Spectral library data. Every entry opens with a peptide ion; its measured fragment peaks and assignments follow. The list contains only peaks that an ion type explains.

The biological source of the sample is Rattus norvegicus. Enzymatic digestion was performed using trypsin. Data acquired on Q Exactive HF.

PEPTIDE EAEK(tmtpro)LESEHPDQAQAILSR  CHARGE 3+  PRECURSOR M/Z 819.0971
> 110.071 → 27 immonium H
> 173.092 → 1 a2+
> 175.119 → 5 y1+
> 183.076 → 2 b2-H2O+
> 201.087 → 2 b2+
> 213.087 → 1 PD internal
> 235.119 → 2 HP internal
> 245.125 → 1 y2-NH3+
> 262.151 → 2 y2+
> 267.109 → 1 EH internal
> 305.215 → 3 whole tag
> 341.146 → 2 PDQ internal
> 354.141 → 2 SEH internal
> 358.208 → 1 y3-NH3+
> 372.714 → 2 b4-H2O++
> 375.235 → 4 y3+
> 381.720 → 2 b4++
> 412.184 → 1 PDQA internal
> 488.319 → 2 y4+
> 537.293 → 1 b7-H2O++
> 540.242 → 1 PDQAQ internal
> 559.356 → 4 y5+
> 562.352 → 2 EK(tmtpro) internal
> 611.279 → 2 PDQAQA internal
> 633.388 → 1 AEK(tmtpro) internal
> 675.437 → 1 EK(tmtpro)L internal
> 687.415 → 5 y6+
> 744.421 → 5 b4-H2O+
> 758.452 → 8 y7+
> 762.430 → 5 b4+
> 857.505 → 2 b5-H2O+
> 868.498 → 1 y8-H2O+
> 869.485 → 4 y8-NH3+
> 875.516 → 5 b5+
> 886.510 → 21 y8+
> 986.548 → 2 b6-H2O+
> 1001.539 → 11 y9+
> 1004.559 → 7 b6+
> 1073.584 → 2 b7-H2O+
> 1080.580 → 2 y10-H2O+
> 1081.568 → 4 y10-NH3+
> 1091.592 → 4 b7+
> 1098.591 → 100 y10+
> 1192.639 → 4 a8+
> 1202.627 → 7 b8-H2O+
> 1217.639 → 6 y11-H2O+
> 1220.634 → 18 b8+
> 1235.650 → 19 y11+
> 1329.698 → 12 a9+
> 1339.682 → 4 b9-H2O+
> 1357.692 → 14 b9+
> 1364.694 → 3 y12+
> 1433.707 → 1 y13-H2O+
> 1451.725 → 12 y13+
> 1562.753 → 2 y14-H2O+
> 1569.773 → 4 b11+
> 1580.768 → 7 y14+
> 1669.835 → 1 a12+
> 1679.819 → 1 b12-H2O+
> 1693.854 → 5 y15+
> 1697.828 → 3 b12+
> 1740.877 → 1 a13+
> 1750.852 → 1 b13-H2O+
> 1768.867 → 3 b13+
> 1878.916 → 1 b14-H2O+
> 1896.925 → 4 b14+
> 1949.949 → 2 b15-H2O+
> 1967.964 → 7 b15+
> 2081.046 → 3 b16+
> 2126.156 → 2 y16+
> 2255.201 → 1 y17+
How sure: 0.99

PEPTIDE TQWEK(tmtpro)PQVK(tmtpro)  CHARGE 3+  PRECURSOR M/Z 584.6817
> 159.092 → 19 immonium W
> 198.124 → 3 PQ-CO internal
> 202.119 → 5 a2+
> 212.103 → 5 b2-H2O+
> 213.087 → 2 b2-NH3+
> 226.119 → 16 PQ internal
> 226.163 → 1 y1++
> 230.114 → 46 b2+
> 288.135 → 2 WE-CO internal
> 298.119 → 4 WE-H2O internal
> 305.215 → 37 whole tag
> 315.145 → 1 QW internal
> 316.129 → 4 WE internal
> 325.187 → 3 PQV internal
> 399.167 → 2 b3-NH3+
> 416.193 → 5 b3+
> 451.320 → 44 y1+
> 530.362 → 3 K(tmtpro)P internal
> 534.357 → 4 EK(tmtpro)-CO internal
> 544.341 → 2 EK(tmtpro)-H2O internal
> 545.235 → 3 b4+
> 550.388 → 39 y2+
> 562.352 → 21 EK(tmtpro) internal
> 658.422 → 1 K(tmtpro)PQ internal
> 660.437 → 4 y3-H2O+
> 661.420 → 11 y3-NH3+
> 678.447 → 13 y3+
> 730.418 → 6 WEK(tmtpro)-H2O internal
> 748.431 → 32 WEK(tmtpro) internal
> 757.490 → 2 y4-H2O+
> 758.474 → 8 y4-NH3+
> 775.500 → 100 y4+
> 949.542 → 3 a5+
> 977.539 → 9 b5+
> 1207.801 → 19 y5+
> 1318.838 → 3 y6-H2O+
> 1336.844 → 9 y6+
> 1522.924 → 9 y7+
How sure: 0.99

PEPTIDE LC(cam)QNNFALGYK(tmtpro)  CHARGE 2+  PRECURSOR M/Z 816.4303
> 120.081 → 3 immonium F
> 215.114 → 1 QN-CO internal
> 229.093 → 4 NN internal
> 234.124 → 1 NF-CO internal
> 243.109 → 5 QN internal
> 246.127 → 5 a2+
> 262.118 → 2 NF internal
> 274.122 → 15 b2+
> 289.096 → 10 C(cam)Q internal
> 305.214 → 5 whole tag
> 333.156 → 2 NFA internal
> 357.151 → 5 QNN internal
> 376.161 → 6 NNF internal
> 402.179 → 5 b3+
> 403.139 → 6 C(cam)QN internal
> 447.199 → 3 NNFA internal
> 451.320 → 37 y1+
> 504.221 → 3 QNNF internal
> 516.223 → 3 b4+
> 517.182 → 4 C(cam)QNN internal
> 613.239 → 9 b5-NH3+
> 614.383 → 24 y2+
> 630.266 → 3 b5+
> 653.394 → 2 y3-H2O+
> 671.405 → 100 y3+
> 760.308 → 6 b6-NH3+
> 777.335 → 4 b6+
> 784.488 → 57 y4+
> 831.345 → 4 b7-NH3+
> 848.370 → 2 b7+
> 855.525 → 52 y5+
> 1002.594 → 17 y6+
> 1099.611 → 1 y7-NH3+
> 1116.637 → 7 y7+
> 1213.654 → 2 y8-NH3+
> 1230.681 → 5 y8+
> 1341.714 → 1 y9-NH3+
> 1358.743 → 1 y9+
How sure: 0.99

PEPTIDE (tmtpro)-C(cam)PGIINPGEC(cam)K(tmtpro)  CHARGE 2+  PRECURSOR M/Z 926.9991
> 155.082 → 2 PG internal
> 268.166 → 4 PGI internal
> 305.215 → 12 whole tag
> 381.250 → 2 PGII internal
> 437.250 → 16 a1+
> 447.737 → 2 y5++
> 451.320 → 12 y1+
> 465.245 → 58 b1+
> 495.292 → 4 PGIIN internal
> 611.351 → 14 y2+
> 619.320 → 16 b3+
> 704.409 → 18 a4+
> 722.384 → 1 y3-H2O+
> 732.404 → 34 b4+
> 740.394 → 5 y3+
> 797.415 → 7 y4+
> 817.494 → 2 a5+
> 845.488 → 24 b5+
> 876.459 → 4 y5-H2O+
> 894.468 → 100 y5+
> 917.996 → 1 parent-H2O++
> 931.535 → 4 a6+
> 959.531 → 32 b6+
> 990.504 → 2 y6-H2O+
> 991.484 → 5 y6-NH3+
> 1008.511 → 33 y6+
> 1113.605 → 1 b8+
> 1121.597 → 16 y7+
> 1234.672 → 3 y8+
> 1242.650 → 5 b9+
> 1291.704 → 2 y9+
> 1370.752 → 1 y10-H2O+
> 1371.730 → 2 y10-NH3+
> 1388.754 → 41 y10+
> 1852.990 → 65 parent+
How sure: 0.99

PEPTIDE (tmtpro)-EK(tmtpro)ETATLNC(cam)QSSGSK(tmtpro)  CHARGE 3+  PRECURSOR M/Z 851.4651
> 305.215 → 24 whole tag
> 434.258 → 16 b1+
> 440.248 → 4 y6-H2O++
> 451.321 → 48 y1+
> 538.353 → 24 y2+
> 595.374 → 60 y3+
> 682.407 → 68 y4+
> 751.431 → 4 y5-H2O+
> 769.438 → 100 y5+
> 866.564 → 4 b2+
> 880.474 → 9 y6-NH3+
> 897.498 → 32 y6+
> 995.607 → 24 b3+
> 1057.533 → 27 y7+
> 1096.650 → 30 b4+
> 1139.695 → 10 a5+
> 1167.689 → 51 b5+
> 1171.568 → 37 y8+
> 1240.745 → 20 a6+
> 1250.730 → 23 b6-H2O+
> 1268.735 → 82 b6+
> 1284.661 → 10 y9+
> 1353.828 → 13 a7+
> 1381.820 → 43 b7+
> 1467.874 → 9 a8+
> 1495.865 → 61 b8+
> 1627.897 → 40 a9+
> 1638.861 → 10 b9-NH3+
> 1655.898 → 31 b9+
> 1783.955 → 37 b10+
How sure: 0.99